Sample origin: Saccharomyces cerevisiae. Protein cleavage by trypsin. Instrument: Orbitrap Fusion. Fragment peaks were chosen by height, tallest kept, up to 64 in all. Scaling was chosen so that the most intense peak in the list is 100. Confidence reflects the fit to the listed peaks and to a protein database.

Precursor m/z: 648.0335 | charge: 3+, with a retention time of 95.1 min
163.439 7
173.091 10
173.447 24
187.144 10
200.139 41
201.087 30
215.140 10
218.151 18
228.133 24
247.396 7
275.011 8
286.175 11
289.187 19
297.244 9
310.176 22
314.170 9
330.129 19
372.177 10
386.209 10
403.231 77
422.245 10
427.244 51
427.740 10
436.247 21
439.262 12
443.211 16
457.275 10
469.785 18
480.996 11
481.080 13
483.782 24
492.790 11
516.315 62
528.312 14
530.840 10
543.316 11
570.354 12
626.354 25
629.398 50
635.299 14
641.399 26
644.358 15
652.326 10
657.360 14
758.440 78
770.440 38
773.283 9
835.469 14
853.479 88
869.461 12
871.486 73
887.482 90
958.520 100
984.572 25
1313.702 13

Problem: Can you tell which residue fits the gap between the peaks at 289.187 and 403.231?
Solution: Taking the difference yields 114.044, in agreement with asparagine (N), residue mass 114.043.

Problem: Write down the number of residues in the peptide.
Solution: Residues: 18.

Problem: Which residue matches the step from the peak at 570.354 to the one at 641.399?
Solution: It works out to 71.045, which fits alanine (A) (residue mass 71.037).

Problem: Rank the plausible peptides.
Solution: {"NIKTIAETLAEELINAAK": "99%"}

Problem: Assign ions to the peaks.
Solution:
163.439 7 n/a
173.091 10 AE-CO internal
173.447 24 n/a
187.144 10 TI-CO internal
200.139 41 a2+
201.087 30 AE internal
215.140 10 TI internal
218.151 18 y2+
228.133 24 b2+
247.396 7 n/a
275.011 8 n/a
286.175 11 TIA internal
289.187 19 y3+
297.244 9 n/a
310.176 22 n/a
314.170 9 IAE internal
330.129 19 AEE internal
372.177 10 EEL internal
386.209 10 y4-NH3+
403.231 77 y4+
422.245 10 n/a
427.244 51 b8-H2O++
427.740 10 b8-NH3++
436.247 21 b8++
439.262 12 b4-H2O+
443.211 16 LAEE internal
457.275 10 b4+
469.785 18 n/a
480.996 11 n/a
481.080 13 n/a
483.782 24 b9-H2O++
492.790 11 b9++
516.315 62 y5+
528.312 14 b10++
530.840 10 n/a
543.316 11 n/a
570.354 12 b5+
626.354 25 n/a
629.398 50 y6+
635.299 14 n/a
641.399 26 b6+
644.358 15 n/a
652.326 10 n/a
657.360 14 n/a
758.440 78 y7+
770.440 38 b7+
773.283 9 n/a
835.469 14 n/a
853.479 88 b8-H2O+
869.461 12 n/a
871.486 73 b8+
887.482 90 y8+
958.520 100 y9+
984.572 25 b9+
1313.702 13 b12+

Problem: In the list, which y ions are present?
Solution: y2, y3, y4, y5, y6, y7, y8 and y9.

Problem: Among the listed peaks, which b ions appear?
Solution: b2, b4, b5, b6, b7, b8, b9, b10 and b12.

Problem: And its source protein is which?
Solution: Small ribosomal subunit protein uS7 (RPS5, P26783), residues 186 to 203.

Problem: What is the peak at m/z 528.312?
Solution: Assignment for m/z 528.312: b10++, i.e. the first 10 residues (NIKTIAETLA), charge 2+.